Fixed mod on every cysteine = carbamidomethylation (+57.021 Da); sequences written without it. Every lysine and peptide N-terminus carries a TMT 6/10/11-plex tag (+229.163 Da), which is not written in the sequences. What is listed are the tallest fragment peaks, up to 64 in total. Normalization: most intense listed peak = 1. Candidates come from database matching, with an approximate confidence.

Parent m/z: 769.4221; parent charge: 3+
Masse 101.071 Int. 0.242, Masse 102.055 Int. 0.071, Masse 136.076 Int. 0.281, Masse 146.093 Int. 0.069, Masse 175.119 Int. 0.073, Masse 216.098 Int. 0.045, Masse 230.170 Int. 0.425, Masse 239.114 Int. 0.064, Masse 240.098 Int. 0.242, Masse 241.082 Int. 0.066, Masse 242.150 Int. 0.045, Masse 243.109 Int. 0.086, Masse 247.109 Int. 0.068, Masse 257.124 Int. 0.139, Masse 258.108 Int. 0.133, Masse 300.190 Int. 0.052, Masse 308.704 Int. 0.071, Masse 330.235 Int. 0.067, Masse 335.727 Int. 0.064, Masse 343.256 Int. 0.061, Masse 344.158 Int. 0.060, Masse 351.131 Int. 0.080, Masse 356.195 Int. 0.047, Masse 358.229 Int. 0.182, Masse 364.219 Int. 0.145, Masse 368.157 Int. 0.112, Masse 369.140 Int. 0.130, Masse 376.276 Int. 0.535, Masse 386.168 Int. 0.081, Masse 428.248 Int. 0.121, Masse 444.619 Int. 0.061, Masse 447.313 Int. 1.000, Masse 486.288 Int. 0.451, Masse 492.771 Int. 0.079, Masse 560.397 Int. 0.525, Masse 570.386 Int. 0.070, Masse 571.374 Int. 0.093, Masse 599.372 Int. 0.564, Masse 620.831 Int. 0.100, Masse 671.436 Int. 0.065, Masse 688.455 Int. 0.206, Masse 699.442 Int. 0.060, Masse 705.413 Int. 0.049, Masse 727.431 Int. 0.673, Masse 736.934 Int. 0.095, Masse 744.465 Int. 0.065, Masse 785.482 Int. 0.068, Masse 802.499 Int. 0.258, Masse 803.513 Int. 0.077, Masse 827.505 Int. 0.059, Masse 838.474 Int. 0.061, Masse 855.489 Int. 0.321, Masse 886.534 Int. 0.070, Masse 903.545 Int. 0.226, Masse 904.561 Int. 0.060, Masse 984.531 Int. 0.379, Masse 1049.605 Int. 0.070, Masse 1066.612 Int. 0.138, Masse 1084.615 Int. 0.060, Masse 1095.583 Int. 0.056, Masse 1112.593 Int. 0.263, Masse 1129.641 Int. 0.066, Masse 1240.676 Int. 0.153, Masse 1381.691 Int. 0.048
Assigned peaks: 101.071 (imm(Q)), 102.055 (imm(E)), 136.076 (imm(Y)), 216.098 (internal TN), 230.170 (whole tag), 240.098 (internal QE-H2O), 242.150 (internal QL), 243.109 (internal NQ), 257.124 (internal QQ), 258.108 (internal QE), 330.235 (a1+), 344.158 (internal TNQ), 356.195 (internal NQL), 358.229 (b1+), 368.157 (internal QQE-H2O), 376.276 (y1+), 386.168 (internal QQE), 447.313 (y2+), 486.288 (b2+), 560.397 (y3+), 571.374 (a3+), 599.372 (b3+), 671.436 (y4-NH3+), 688.455 (y4+), 727.431 (b4+), 802.499 (y5+), 855.489 (b5+), 903.545 (y6+), 984.531 (b6+), 1066.612 (y7+), 1112.593 (b7+)
Best match: QQLQQEQQYTNQLAK, probability 0.99
Modifications: only the fixed ones
Calculated monoisotopic mass: 2305.2432 Da
Mass error: +0.5 ppm
Share of listed intensity explained: 76%
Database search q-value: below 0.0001
Protein's organism: Rattus norvegicus

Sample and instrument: Species sampled: Rattus norvegicus. Conditions of this sample: strain: INS-1E; material: cell lysate; medium: Krebs-Ringer bicarbonate HEPES buffer; multiplexed conditions: high glucose 16.7 mM and low glucose 2.5 mM at 5, 30 and 60 min. Peptides were generated by digestion with trypsin. Measurements were performed with LTQ Orbitrap Elite as the instrument.